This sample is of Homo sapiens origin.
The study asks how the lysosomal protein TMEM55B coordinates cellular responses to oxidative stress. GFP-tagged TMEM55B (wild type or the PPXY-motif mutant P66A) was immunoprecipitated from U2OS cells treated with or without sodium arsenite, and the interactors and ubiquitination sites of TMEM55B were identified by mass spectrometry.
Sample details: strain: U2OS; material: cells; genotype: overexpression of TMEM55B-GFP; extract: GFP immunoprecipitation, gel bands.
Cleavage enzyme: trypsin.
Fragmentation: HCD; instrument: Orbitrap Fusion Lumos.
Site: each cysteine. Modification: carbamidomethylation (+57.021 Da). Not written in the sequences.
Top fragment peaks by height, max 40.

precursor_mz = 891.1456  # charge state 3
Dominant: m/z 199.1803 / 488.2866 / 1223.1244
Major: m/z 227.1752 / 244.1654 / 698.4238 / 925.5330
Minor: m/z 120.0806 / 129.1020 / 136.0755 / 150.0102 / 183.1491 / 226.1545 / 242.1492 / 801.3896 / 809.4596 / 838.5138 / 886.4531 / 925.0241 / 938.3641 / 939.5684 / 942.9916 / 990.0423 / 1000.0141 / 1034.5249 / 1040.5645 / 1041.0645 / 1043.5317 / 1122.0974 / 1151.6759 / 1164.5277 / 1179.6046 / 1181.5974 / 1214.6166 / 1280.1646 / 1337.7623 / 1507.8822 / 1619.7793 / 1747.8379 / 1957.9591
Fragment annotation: 244.1654 [y(2) +PK]; 488.2866 [y(4) +PF]; 698.4238 [y(6) +PI]; 939.5684 [y(8) +LQ]; 1507.8822 [y(14)]; 925.5330 [y(16)²⁺ +WR]; 1040.5645 [y(18)²⁺ +DD]; 1122.0974 [y(19)²⁺ +Y]; 1179.6046 [y(20)²⁺ +D]; 1223.1244 [y(21)²⁺ +S]; 227.1752 [b(2) +LL]; 1164.5277 [b(9)]; 1619.7793 [b(14)]; 1214.6166 [b(21)²⁺]; 129.1020 [y(1)-H2O]; 226.1545 [y(2)-H2O]; 809.4596 [y(7)-NH3]; 801.3896 [b(14)-H2O²⁺]; 199.1803 [a(2)]; 242.1492 [int. LQ]; 120.0806 [imm(F)]; 136.0755 [imm(Y)]; 1041.0645 [y(18)²⁺+i]
Best hit: LLSDYDDWRPSLASLLQPIPFPK
Probability correct: 0.99
Modified residues: none; Formula: C126H191N29O35; Precursor error: +3.5 ppm; Bond coverage: 11 of 22; Taxon: Homo sapiens; Stretches of unproven order: W8-R9, P10-S14, L16-Q17, P18-I19, P20-F21, P22-K23